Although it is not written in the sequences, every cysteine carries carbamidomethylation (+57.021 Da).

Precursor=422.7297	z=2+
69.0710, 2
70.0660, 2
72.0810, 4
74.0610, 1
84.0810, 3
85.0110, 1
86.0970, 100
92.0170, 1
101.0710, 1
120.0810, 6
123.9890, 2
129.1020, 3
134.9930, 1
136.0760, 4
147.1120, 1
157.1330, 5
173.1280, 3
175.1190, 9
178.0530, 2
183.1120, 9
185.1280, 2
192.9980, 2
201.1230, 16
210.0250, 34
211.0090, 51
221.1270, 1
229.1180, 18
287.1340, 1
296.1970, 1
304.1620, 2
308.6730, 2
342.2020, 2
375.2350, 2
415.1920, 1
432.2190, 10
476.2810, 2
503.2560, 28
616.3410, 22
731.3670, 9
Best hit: LDIAQER
Match probability: 99%
Modified residues: none; Calculated mass: 843.4450 Da; Error: -0.2 ppm; Backbone bonds with an ion: 6 of 6; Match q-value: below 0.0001; Precursor neutral mass: 843.445 Da; Order not shown by the fragments: none
Ion assignments: 175.1190 (y1); 304.1620 (y2); 432.2190 (y3); 503.2560 (y4); 616.3410 (y5); 308.6730 (y5++); 731.3670 (y6); 229.1180 (b2); 342.2020 (b3); 287.1340 (y2-NH3); 415.1920 (y3-NH3); 201.1230 (a2); 157.1330 (int. IA-CO); 185.1280 (int. IA); 86.0970 (immonium L/I); 101.0710 (immonium Q)

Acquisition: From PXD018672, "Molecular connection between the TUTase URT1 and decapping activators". Sampled organism(s): Arabidopsis thaliana. Digestion protease: trypsin.